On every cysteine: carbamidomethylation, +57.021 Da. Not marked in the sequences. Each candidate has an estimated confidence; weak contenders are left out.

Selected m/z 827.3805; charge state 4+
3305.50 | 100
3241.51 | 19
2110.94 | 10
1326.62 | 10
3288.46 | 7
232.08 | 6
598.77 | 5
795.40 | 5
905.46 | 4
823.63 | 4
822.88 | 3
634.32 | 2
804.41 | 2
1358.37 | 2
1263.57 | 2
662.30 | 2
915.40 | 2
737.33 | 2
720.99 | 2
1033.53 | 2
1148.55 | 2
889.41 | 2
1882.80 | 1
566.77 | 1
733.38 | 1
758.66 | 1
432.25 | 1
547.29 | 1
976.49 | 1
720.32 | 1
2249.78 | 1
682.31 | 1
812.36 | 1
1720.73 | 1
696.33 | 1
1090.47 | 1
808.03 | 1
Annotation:
432.25: y4
634.32: y6
733.38: y7
804.41: y8
905.46: y9
976.49: y10
1033.53: y11
1148.55: y12
1263.57: y13
2110.94: y21
598.77: b11^2
889.41: b17^2
720.32: b20^3
758.66: b21^3
822.88: p-18^4
ID: RVGGGM(+15.99)LHDQEPGKPSDEHDDGATAVSDSAVR (90%)
Monoisotopic mass: 3305.4967 Da
Explained intensity: 19%
Bond coverage: 11 of 31
Source protein: Band 7 domain-containing protein (SMACR_07504, A0A8S8ZGI3)
Residues: 82-113
Protein's organism: Sordaria macrospora
Precursor neutral mass: 3305.493 Da
Residues the ladder does not order: R1-E11, P12-D17, E18-H19, S27-D28, S29-R32

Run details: Derived from Sordaria macrospora. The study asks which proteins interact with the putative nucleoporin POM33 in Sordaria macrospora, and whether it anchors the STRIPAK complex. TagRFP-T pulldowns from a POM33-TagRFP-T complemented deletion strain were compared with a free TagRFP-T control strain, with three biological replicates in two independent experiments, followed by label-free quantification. Sample conditions: material: mycelium; medium: biomalt maize medium (BMM), liquid; time: 3 days growth; extract: anti-TagRFP-T pulldown, in-gel tryptic digest. Digestion enzyme: trypsin. MS/MS acquired on Q Exactive HF. Multiply charged fragments may be listed at their singly charged m/z, since the data were charge-deconvoluted.